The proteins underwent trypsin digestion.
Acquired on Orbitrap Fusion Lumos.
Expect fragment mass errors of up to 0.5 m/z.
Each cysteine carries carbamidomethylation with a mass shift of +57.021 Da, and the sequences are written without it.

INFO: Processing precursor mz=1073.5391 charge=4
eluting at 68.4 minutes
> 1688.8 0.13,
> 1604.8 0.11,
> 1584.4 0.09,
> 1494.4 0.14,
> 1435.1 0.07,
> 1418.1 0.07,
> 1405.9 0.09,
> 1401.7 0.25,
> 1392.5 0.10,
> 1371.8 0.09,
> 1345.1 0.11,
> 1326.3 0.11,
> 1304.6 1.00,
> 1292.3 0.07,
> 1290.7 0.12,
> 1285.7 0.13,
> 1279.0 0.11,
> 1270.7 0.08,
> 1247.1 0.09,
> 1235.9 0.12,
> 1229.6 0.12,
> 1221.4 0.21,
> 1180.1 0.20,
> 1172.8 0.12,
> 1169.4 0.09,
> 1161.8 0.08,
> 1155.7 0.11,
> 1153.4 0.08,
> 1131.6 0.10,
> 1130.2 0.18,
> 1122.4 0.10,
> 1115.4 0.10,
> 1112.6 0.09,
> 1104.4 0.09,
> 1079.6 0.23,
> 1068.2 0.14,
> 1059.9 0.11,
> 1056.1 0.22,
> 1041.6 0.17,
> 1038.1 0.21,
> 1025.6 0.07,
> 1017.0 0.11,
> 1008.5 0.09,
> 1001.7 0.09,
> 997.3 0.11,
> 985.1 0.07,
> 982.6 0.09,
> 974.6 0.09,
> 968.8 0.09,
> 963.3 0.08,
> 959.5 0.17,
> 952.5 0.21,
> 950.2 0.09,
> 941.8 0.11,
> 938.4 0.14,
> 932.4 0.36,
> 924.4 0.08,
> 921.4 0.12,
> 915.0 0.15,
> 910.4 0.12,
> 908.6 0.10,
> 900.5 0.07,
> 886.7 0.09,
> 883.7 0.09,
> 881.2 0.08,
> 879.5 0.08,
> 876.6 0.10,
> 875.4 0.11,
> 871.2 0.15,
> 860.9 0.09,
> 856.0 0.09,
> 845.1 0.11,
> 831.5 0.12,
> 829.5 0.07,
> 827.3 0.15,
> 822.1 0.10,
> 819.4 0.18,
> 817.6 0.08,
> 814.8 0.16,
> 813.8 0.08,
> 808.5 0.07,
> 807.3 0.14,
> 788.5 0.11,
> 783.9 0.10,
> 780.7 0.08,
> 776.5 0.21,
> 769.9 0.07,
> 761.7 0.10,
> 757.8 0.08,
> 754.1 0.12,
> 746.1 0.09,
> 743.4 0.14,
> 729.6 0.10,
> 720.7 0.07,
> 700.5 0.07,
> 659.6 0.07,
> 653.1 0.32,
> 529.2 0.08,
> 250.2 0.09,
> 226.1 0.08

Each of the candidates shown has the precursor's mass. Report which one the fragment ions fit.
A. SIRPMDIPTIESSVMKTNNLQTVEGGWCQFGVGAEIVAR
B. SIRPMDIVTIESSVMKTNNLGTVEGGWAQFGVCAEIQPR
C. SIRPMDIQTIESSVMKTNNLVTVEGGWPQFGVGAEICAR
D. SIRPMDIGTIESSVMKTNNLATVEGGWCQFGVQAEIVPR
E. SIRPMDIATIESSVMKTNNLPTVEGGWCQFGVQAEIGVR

Candidate C.

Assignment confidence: 99%
Identified fragments: {"875.4": "y8", "932.4": "y9", "1079.6": "y10", "1304.6": "y12", "653.1": "y12 2+", "1604.8": "y15", "1155.7": "b10", "1371.8": "b12", "1688.8": "b15", "845.1": "b15 2+", "959.5": "b17 2+", "1130.2": "b20 2+", "1494.4": "b27 2+", "1025.6": "b9-NH3", "1270.7": "b23-H2O 2+", "1017.0": "y19 2+ or b18 2+"}